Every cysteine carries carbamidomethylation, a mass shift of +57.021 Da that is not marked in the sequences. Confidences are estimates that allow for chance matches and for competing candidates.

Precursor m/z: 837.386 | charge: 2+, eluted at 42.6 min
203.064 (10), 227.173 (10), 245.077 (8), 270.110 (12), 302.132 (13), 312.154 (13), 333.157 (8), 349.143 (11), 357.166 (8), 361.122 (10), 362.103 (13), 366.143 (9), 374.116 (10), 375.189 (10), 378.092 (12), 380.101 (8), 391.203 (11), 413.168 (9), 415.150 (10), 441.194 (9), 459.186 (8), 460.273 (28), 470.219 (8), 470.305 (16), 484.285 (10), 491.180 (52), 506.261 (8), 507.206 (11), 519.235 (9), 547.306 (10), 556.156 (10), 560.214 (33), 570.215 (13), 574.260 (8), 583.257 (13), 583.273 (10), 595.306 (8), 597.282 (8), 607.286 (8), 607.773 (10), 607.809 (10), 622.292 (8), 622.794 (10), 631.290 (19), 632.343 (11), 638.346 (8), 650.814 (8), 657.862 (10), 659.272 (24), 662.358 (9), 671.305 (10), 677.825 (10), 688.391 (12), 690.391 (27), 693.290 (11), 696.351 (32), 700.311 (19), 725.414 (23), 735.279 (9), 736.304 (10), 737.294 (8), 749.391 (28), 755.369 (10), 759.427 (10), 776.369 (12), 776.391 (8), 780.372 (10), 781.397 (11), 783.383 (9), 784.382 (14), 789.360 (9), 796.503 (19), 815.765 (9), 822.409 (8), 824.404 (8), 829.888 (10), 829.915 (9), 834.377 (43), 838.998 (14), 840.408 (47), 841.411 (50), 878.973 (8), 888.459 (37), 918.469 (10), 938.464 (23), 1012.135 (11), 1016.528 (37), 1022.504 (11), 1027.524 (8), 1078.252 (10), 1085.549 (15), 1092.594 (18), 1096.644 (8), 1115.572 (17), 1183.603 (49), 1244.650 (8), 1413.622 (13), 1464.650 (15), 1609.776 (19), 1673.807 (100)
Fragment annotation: 583.273 (y4), 696.351 (y5 +L), 783.383 (y6 +S), 840.408 (y7 +G), 1183.603 (y10 +PFV), 1413.622 (y12 +DD), 491.180 (b4), 834.377 (b7 +PFV), 312.154 (b3-CH4SO), 570.215 (b5-H2O), 671.305 (b6-CH4SO), 841.411 (y7 13C)
ID: IM[Oxidation]DDPFVGSLTFCR (90%)
Modified residues: oxidation on M2 | Formula: C73H112N18O23S2 | Calculated monoisotopic mass: 1672.7589 Da | Matched intensity: 22% | Bonds covered: 6 of 13 | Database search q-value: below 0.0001 | Protein match: Elongation factor G (fusA, B8H414) | Position in protein: 316-329 | Neutral mass: 1672.757 Da

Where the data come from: Sample species: Caulobacter vibrioides NA1000. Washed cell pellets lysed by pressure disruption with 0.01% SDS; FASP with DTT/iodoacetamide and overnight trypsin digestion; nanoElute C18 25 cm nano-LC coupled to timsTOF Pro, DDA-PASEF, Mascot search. The sample: strain: NA1000; material: whole cells. Digestion: trypsin. Source instrument: timsTOF Pro.